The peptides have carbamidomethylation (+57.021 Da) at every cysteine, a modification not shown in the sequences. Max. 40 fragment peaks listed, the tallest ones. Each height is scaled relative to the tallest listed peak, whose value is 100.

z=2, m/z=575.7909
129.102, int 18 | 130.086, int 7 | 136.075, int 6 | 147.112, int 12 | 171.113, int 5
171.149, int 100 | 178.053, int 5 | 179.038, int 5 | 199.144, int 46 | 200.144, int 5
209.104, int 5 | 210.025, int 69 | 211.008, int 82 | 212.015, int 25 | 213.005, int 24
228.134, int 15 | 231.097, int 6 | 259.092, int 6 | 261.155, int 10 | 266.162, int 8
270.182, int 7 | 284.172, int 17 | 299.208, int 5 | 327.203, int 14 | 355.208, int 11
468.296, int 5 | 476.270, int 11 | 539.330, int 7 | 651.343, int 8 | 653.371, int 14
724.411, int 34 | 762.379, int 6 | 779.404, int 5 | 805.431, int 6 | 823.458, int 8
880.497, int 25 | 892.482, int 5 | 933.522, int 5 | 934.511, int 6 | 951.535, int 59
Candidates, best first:
1) EEIQNYINK | probable, 90%
PTMs: none
Formula: C50H79N13O18
Monoisotopic mass: 1149.5666 Da
Precursor mass error: +0.6 ppm
Bonds covered: 5 of 8
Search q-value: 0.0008
Observed mass: 1149.567 Da
Order not fixed by the main ion series: N5-I7
What each peak is:
- 147.112: y1
- 261.155: y2
- 651.343: y5
- 779.404: y6
- 892.482: y7
- 259.092: b2
- 129.102: y1-H2O
- 130.086: y1-NH3
- 762.379: y6-NH3
- 231.097: a2
- 136.075: imm(Y)
Likely co-fragmented peptide: VVAGVANALAHK, 2+, precursor 575.34. Ions: b2 199.144, b3 270.182, y2 284.172, b4 327.203, y3 355.208, y5 539.330, y6 653.371, y7 724.411, y9 880.497, y10 951.535

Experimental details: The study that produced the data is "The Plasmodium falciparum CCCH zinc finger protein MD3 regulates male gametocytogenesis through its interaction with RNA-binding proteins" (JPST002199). Sample conditions: organism: Plasmodium falciparum. Protease for the digest: trypsin. Fragmentation = HCD.